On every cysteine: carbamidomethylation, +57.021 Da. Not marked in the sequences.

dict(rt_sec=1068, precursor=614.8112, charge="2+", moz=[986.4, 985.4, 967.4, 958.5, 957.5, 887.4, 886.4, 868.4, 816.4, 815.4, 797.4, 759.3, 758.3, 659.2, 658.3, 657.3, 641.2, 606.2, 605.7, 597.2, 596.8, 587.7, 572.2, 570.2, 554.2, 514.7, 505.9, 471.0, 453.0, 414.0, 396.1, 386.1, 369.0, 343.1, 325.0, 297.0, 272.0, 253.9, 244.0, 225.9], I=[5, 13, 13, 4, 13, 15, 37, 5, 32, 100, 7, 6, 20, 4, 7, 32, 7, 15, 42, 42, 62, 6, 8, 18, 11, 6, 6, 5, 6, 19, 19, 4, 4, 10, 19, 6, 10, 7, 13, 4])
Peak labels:
y6 570.2
y7 657.3
y8 758.3
y9 815.4
y10 886.4
y11 957.5
y12^2 514.7
b3 272.0
b4 343.1
b5 414.0
b6 471.0
b7 572.2
b8 659.2
b12 985.4
y9-18 797.4
y10-18 868.4
y12-18^2 505.9
b4-18 325.0
b5-18 396.1
b6-18 453.0
b7-18 554.2
b8-18 641.2
b12-18 967.4
a5 386.1
a3 or y2 244.0
precursor-18^2 605.7
y7 isotope 658.3
y8 isotope 759.3
y9 isotope 816.4
y10 isotope 887.4
y11 isotope 958.5
b12 isotope 986.4
Leading candidate: EAAAAGTSPTGAPK
Conf.: 0.99
PTMs: none; Molecular formula: C51H85N15O20; Calculated monoisotopic mass: 1227.6095 Da; Error: -1.4 ppm; Intensity explained: 78%; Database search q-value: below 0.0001; Measured neutral mass: 1227.608 Da; Stretches of unproven order: E1-A2, P9-A12, P13-K14

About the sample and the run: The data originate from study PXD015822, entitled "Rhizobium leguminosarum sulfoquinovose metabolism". The sample comes from Rhizobium cf. leguminosarum. Recorded for this sample: material: whole cell lysate; treatment: sulfoquinovose. Enzymatic digestion was performed using trypsin. The measurements used LTQ Orbitrap Elite as the mass spectrometer and CID for fragmentation. Fragments were measured at unit resolution, so match them within 0.5 m/z.